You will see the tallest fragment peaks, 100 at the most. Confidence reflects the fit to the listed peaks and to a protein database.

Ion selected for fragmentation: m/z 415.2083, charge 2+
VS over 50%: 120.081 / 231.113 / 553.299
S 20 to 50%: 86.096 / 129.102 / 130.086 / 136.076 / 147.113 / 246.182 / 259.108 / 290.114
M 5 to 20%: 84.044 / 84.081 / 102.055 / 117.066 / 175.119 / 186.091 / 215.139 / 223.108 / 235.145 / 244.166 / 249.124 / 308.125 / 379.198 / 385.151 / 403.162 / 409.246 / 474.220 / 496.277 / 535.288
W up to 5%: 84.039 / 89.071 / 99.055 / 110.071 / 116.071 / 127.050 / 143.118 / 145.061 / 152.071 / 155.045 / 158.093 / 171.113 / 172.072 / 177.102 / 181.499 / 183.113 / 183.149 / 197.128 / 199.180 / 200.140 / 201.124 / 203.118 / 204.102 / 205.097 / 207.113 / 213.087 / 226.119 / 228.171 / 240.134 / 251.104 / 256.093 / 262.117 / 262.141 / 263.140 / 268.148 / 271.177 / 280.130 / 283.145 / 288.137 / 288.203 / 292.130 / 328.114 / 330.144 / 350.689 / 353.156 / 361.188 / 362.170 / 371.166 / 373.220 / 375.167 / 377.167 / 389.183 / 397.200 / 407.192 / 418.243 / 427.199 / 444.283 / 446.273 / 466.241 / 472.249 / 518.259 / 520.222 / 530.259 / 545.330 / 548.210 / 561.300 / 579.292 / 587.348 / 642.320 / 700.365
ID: EFGSYVK, probability 0.99
Mods: none | Formula: C39H56N8O12 | Monoisotopic mass: 828.4018 Da | Bond coverage: 6 of 6 | Protein match: AB hydrolase-1 domain-containing protein (KIW84_077015, A0A9D4VZR7) | Observed mass: 828.402 Da
Peak labels:
- E-18 immonium, 84.04
- K-17 immonium, 84.08
- a1, 102.06
- internal-GS-28, 117.07
- F immonium, 120.08
- internal-GS-18, 127.05
- y1-18, 129.10
- y1-17, 130.09
- Y immonium, 136.08
- internal-GS, 145.06
- y1, 147.11
- internal-FG-28, 177.10
- internal-FG, 205.10
- internal-SY-28, 223.11
- y2-18, 228.17
- internal-YV-28, 235.15
- y2, 246.18
- a2, 249.12
- internal-SY, 251.10
- b2-18, 259.11
- internal-YV, 263.14
- y5-18^2, 268.15
- internal-GSY-18, 290.11
- internal-FGS, 292.13
- internal-GSY, 308.13
- y6^2, 350.69
- b4-18, 403.16
- internal-GSYV, 407.19
- y3, 409.25
- y4, 496.28
- y5-18, 535.29
- y5, 553.30
- y6, 700.37

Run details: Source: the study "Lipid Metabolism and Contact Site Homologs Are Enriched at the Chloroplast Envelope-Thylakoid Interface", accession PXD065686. This sample is of Lathyrus oleraceus origin. The sample: material: chloroplast membrane fraction; extract: sucrose gradient membrane fraction, in-gel tryptic digest. Digestion: trypsin. What were the spectra measured on? Orbitrap Eclipse.